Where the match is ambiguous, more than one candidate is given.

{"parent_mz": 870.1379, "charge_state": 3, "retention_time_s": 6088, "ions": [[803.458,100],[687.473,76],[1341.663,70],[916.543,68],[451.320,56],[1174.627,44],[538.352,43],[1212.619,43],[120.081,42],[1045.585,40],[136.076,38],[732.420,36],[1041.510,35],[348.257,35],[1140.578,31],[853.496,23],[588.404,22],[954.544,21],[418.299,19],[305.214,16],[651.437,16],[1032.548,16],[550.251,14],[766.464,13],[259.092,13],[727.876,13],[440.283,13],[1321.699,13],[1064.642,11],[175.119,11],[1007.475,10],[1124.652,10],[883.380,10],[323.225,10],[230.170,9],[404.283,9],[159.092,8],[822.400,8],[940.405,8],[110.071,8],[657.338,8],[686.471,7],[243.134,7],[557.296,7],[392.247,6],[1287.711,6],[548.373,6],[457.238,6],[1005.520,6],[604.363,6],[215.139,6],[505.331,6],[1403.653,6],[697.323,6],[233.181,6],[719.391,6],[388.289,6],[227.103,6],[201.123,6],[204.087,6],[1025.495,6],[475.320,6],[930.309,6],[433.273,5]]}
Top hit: (+304.21)-IDAQAIEEFYGLTSDISK(+304.21)
Probability correct: 99%
Mods: a TMTpro tag on the N-terminus and a TMTpro tag on K18
Monoisotopic mass: 2607.3929 Da
Share of listed intensity explained: 53%
Backbone bonds with an ion: 15 of 17
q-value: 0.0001
Order not fixed by the main ion series: D2-A3, G11-L12
Peak annotations: 120.081 -> F immonium, 136.076 -> Y immonium, 201.123 -> int. IS, 215.139 -> int. LT, 243.134 -> int. IE, 259.092 -> int. EE, 305.214 -> tag ion, 418.299 -> b1, 451.320 -> y1, 505.331 -> a2, 538.352 -> y2, 604.363 -> b3, 651.437 -> y3, 732.420 -> b4, 766.464 -> y4, 803.458 -> b5, 853.496 -> y5, 916.543 -> b6, 954.544 -> y6, 1045.585 -> b7, 1124.652 -> y8, 1174.627 -> b8, 1287.711 -> y9, 1321.699 -> b9

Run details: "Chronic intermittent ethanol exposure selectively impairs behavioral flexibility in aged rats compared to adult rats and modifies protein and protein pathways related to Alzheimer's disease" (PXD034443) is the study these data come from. Biological source: Rattus norvegicus. Sample conditions: material: hippocampus; time: aged (70 weeks old at start); tmt mix: ethanol gavage and water gavage rats; fraction: 3. Proteolytic enzyme: trypsin. Mass spectrometer used: Q Exactive HF.